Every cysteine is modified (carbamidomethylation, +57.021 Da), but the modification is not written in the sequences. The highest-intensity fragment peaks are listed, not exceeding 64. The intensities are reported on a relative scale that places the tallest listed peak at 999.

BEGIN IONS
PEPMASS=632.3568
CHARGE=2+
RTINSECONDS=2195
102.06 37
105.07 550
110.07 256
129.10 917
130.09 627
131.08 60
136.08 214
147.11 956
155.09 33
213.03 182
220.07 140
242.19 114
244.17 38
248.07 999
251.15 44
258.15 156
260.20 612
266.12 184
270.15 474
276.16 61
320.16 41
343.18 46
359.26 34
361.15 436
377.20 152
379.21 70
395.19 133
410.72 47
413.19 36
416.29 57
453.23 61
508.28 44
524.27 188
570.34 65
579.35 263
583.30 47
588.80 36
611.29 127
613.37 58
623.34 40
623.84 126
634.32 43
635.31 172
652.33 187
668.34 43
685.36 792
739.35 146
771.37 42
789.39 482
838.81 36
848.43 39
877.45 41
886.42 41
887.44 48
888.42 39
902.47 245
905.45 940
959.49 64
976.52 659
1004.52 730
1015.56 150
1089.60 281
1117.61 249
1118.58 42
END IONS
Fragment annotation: y1 147.11, y2 260.20, y3 359.26, y4 416.29, y5 579.35, b5 570.34, b6 685.36, b6²⁺ 343.18, b7 848.43, b8 905.45, b8²⁺ 453.23, b9 1004.52, b10 1117.61, y1-H2O 129.10, y1-NH3 130.09, y2-H2O 242.19, y10-H2O 1089.60, b6-NH3 668.34, b8-H2O 887.44, b8-NH3 888.42, a8 877.45, a9 976.52, prec-NH3²⁺ 623.84, int YGV 320.16, immonium Y 136.08
Top hit: RTIAQDYGVLK
Probability correct: 99%
Mods: none
Share of listed intensity explained: 56%
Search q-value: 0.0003
Species: Homo sapiens
Order taken from the database: R1-Q5
Apparently also in the isolation window: SCLLHQFTEK [z=2] - b2 248.07, y2 276.16, b3 361.15, y3 377.20, y4 524.27, b5 611.29, y5 652.33, b6 739.35, y6 789.39, b7 886.42, y7 902.47, y8 1015.56

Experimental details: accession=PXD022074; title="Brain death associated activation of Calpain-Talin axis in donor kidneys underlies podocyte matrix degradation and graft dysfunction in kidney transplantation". Species: Homo sapiens. Experimental condition: run type: fraction series; material: kidney cortex biopsy, pooled; fraction: gel slice 20. The protease here was trypsin. MS/MS acquired on Q Exactive HF.